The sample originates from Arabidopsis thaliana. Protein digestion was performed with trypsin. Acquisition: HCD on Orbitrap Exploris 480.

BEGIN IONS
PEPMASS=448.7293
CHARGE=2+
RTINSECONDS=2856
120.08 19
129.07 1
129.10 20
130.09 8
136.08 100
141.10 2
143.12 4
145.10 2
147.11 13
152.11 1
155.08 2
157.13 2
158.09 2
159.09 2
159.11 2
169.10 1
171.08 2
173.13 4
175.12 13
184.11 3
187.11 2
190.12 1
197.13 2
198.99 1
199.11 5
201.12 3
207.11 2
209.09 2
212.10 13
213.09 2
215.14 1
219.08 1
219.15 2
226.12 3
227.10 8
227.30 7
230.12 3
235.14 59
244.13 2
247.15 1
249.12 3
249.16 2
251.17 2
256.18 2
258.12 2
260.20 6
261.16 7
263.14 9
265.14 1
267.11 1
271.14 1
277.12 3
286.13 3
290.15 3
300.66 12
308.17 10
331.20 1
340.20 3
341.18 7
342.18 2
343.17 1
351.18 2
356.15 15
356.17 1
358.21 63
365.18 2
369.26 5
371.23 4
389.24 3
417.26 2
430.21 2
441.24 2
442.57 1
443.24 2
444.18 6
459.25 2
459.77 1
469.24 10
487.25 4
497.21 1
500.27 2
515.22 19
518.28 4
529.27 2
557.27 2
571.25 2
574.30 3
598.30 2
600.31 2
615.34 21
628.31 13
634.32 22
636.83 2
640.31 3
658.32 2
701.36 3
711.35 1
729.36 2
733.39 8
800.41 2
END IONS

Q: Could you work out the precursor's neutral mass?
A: A neutral mass of 895.444 Da follows from (m/z − 1.00728) × 2.

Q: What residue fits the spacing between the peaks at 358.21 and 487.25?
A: The spacing comes out at 129.04. That corresponds to glutamate (E), residue mass 129.04.

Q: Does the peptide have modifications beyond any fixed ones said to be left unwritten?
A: No modifications to list.

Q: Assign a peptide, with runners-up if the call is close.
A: YVFEPNK
Confidence: confident

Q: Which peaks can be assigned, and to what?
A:
  147.11 y1
  261.16 y2
  358.21 y3
  487.25 y4
  244.13 y4++
  634.32 y5
  733.39 y6
  263.14 b2
  129.10 y1-H2O
  130.09 y1-NH3
  340.20 y3-H2O
  341.18 y3-NH3
  469.24 y4-H2O
  235.14 a2
  184.11 internal-PN-CO
  199.11 internal-EP-CO
  209.09 internal-EP-H2O
  212.10 internal-PN
  219.15 internal-VF-CO
  227.10 internal-EP
  247.15 internal-VF
  249.12 internal-FE-CO
  277.12 internal-FE
  120.08 immonium F
  136.08 immonium Y

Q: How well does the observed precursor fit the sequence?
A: Taking 448.7293 as the calculated m/z, the error equals +0.1 ppm.

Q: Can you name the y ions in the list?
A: y1, y2, y3, y4, y5 and y6.

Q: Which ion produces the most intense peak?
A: You are looking at immonium Y at m/z 136.08, which corresponds to the immonium ion of tyrosine.